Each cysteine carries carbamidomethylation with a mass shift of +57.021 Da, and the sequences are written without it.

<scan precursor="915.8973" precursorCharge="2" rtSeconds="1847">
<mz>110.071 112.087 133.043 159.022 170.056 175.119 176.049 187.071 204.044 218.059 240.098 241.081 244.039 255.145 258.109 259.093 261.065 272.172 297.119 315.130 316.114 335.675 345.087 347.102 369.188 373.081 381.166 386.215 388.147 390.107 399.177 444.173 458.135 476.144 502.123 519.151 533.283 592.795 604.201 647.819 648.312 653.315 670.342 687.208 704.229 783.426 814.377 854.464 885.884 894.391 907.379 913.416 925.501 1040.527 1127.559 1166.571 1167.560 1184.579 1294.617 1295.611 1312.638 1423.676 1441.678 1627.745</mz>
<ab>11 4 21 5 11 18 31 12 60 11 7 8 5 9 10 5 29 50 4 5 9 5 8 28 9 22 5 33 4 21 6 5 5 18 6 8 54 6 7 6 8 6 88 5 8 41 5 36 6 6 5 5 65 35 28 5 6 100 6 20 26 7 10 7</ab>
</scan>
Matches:
1) [Carbamyl]-CGEEQGSDAALHFNPR (0.99)
PTMs: carbamylation on the N-terminus | Elemental formula: C74H111N25O28S | Calculated monoisotopic mass: 1829.7751 Da | Measured neutral mass: 1829.780 Da | Stretches of unproven order: none
Assigned peaks:
mz,ion
110.071,immonium H
112.087,immonium R-NH3
133.043,immonium C(cam)
175.119,y_1
176.049,a_1
187.071,internal-GE
204.044,b_1
240.098,internal-EQ-H2O
241.081,internal-EE-H2O
255.145,y_2-NH3
258.109,internal-EQ
259.093,internal-EE
261.065,b_2
272.172,y_2
297.119,internal-EQG-H2O
315.130,internal-EQG
316.114,internal-GEE
369.188,y_3-NH3
386.215,y_3
388.147,internal-QGSD
390.107,b_3
399.177,internal-HFN
444.173,internal-GEEQ
519.151,b_4
533.283,y_4
592.795,y_11 2+
647.819,y_12-H2O 2+
648.312,y_12-NH3 2+
653.315,y_5-NH3
670.342,y_5
687.208,b_6-NH3
704.229,b_6
783.426,y_6
814.377,y_15 2+
854.464,y_7
907.379,precursor-NH3 2+
925.501,y_8
1040.527,y_9
1127.559,y_10
1166.571,y_11-H2O
1167.560,y_11-NH3
1184.579,y_11
1294.617,y_12-H2O
1295.611,y_12-NH3
1312.638,y_12
1423.676,y_13-H2O
1441.678,y_13
1627.745,y_15

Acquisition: The biological source of the sample is Homo sapiens. Recorded for this sample: clinical group: histologically normal; time: adult; material: esophagus; extract: basic reversed-phase peptide fractionation; method: basic reversed-phase fractionation, LTQ Orbitrap Velos; fraction: 21. Which fragmentation method? HCD.